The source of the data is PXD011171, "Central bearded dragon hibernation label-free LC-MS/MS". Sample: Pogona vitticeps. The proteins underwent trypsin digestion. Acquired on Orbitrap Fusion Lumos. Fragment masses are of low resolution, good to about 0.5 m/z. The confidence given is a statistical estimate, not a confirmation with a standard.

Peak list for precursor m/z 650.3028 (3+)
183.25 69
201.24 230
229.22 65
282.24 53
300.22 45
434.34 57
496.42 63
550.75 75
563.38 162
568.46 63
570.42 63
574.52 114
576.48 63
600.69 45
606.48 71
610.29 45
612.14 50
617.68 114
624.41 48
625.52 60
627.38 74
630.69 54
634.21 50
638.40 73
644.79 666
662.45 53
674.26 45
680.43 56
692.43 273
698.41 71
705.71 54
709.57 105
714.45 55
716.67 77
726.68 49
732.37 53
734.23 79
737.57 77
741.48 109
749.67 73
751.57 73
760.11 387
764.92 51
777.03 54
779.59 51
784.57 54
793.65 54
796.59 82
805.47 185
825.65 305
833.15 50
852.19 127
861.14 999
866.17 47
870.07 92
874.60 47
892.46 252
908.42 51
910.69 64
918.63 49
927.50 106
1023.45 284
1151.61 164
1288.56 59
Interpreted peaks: y3 434.34, y4 563.38, y5 692.43, y6 805.47, y7 892.46, y8 1023.45, y9 1151.61, y9++ 576.48, y11++ 709.57, y12++ 760.11, y13++ 825.65, y14++ 861.14, y14+++ 574.52, y15++ 910.69, b2 229.22, b3 300.22, y5-H2O 674.26, y14-H2O++ 852.19, a2 201.24
Top hit: EVAMTEHKMSIEEVC[+57.0215]R
Conf.: 99%
Modified residues: carbamidomethylation on C15 | Chemical formula: C79H133N23O28S3 | Calculated mass: 1947.8853 Da | Precursor error: +0.7 ppm | Cleavages seen: 12 of 15 | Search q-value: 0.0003 | Protein match: Sodium/potassium-transporting ATPase subunit alpha (ATP1A3, A0ABM5ETC5) | Location: 42-57